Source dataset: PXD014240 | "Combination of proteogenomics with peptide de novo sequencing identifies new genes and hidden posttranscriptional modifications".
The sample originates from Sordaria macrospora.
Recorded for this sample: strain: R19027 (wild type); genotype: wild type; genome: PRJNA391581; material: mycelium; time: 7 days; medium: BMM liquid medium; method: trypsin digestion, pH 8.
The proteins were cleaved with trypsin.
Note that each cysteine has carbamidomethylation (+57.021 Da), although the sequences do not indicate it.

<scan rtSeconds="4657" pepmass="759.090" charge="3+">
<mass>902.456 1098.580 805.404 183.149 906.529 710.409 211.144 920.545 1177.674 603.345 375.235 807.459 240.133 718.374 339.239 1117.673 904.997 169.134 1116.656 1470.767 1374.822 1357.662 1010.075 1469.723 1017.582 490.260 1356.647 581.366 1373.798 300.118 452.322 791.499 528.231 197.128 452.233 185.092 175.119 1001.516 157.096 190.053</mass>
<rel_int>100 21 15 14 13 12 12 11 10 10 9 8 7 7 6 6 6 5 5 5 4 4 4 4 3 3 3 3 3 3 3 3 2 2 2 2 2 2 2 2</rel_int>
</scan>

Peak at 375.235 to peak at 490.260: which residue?
Gap of 115.025 observed, consistent with residue mass 115.027 for aspartate (D).

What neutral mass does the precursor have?
2274.248 Da, from (m/z − 1.00728) × 3.

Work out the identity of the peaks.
[(902.456, "y8"), (1098.580, "y10"), (805.404, "y7"), (183.149, "int IP-CO"), (710.409, "int PLKLEE"), (211.144, "int IP"), (1177.674, "b11"), (603.345, "y5"), (375.235, "y3"), (240.133, "b3-H2O"), (718.374, "y6"), (339.239, "int PLK"), (169.134, "int PV-CO"), (1357.662, "y12 M+1"), (1469.723, "y13"), (490.260, "y4"), (1356.647, "y12"), (581.366, "int PLKLE"), (1373.798, "b13"), (300.118, "int PSD"), (452.322, "int LPLK"), (528.231, "int PSDID"), (197.128, "int PV"), (185.092, "int PS"), (175.119, "y1"), (1001.516, "y9"), (157.096, "int PS-CO")]

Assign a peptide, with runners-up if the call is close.
  GSIPLPLKLEEPVPSDIDISR	almost certain

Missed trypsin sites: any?
It contains 1, located after K8.

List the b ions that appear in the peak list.
b11 and b13.

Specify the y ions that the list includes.
y1, y3, y4, y5, y6, y7, y8, y9, y10, y12 and y13.